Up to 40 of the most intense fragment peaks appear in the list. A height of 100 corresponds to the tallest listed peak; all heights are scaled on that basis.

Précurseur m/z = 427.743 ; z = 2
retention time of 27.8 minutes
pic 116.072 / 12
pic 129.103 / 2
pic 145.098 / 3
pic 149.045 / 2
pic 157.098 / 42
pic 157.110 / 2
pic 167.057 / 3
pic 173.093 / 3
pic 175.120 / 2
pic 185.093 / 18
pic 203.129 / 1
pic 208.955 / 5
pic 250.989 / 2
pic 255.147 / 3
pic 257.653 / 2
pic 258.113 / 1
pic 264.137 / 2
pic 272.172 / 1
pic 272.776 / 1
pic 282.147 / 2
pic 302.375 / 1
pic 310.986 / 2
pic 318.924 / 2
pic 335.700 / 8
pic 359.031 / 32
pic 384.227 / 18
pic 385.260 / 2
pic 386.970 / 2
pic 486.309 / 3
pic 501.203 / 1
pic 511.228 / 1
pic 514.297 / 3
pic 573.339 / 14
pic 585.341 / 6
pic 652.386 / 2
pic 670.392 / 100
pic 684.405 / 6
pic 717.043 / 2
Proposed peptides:
1. SPPSTLPR (prob. 0.99)
Chemical formula: C37H63N11O12 | Intensity explained: 70% | Bond coverage: 7 of 7 | From protein: Semaphorin-6D (SEMA6D, Q8NFY4) | Position in protein: 931-938 | Protein's organism: Homo sapiens | Residues whose order the peaks leave open: none
Assignments:
pic 116.072 / 12 = none
pic 129.103 / 2 = none
pic 145.098 / 3 = none
pic 149.045 / 2 = none
pic 157.098 / 42 = a2
pic 157.110 / 2 = y1-H2O
pic 167.057 / 3 = none
pic 173.093 / 3 = none
pic 175.120 / 2 = y1
pic 185.093 / 18 = b2
pic 203.129 / 1 = none
pic 208.955 / 5 = none
pic 250.989 / 2 = none
pic 255.147 / 3 = y2-NH3
pic 257.653 / 2 = none
pic 258.113 / 1 = none
pic 264.137 / 2 = b3-H2O
pic 272.172 / 1 = y2
pic 272.776 / 1 = none
pic 282.147 / 2 = b3
pic 302.375 / 1 = none
pic 310.986 / 2 = none
pic 318.924 / 2 = none
pic 335.700 / 8 = y6^2
pic 359.031 / 32 = none
pic 384.227 / 18 = y7^2
pic 385.260 / 2 = y3
pic 386.970 / 2 = none
pic 486.309 / 3 = y4
pic 501.203 / 1 = none
pic 511.228 / 1 = none
pic 514.297 / 3 = none
pic 573.339 / 14 = y5
pic 585.341 / 6 = none
pic 652.386 / 2 = y6-H2O
pic 670.392 / 100 = y6
pic 684.405 / 6 = none
pic 717.043 / 2 = none

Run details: In terms of species, the sample is from Homo sapiens. Fragmentation by HCD.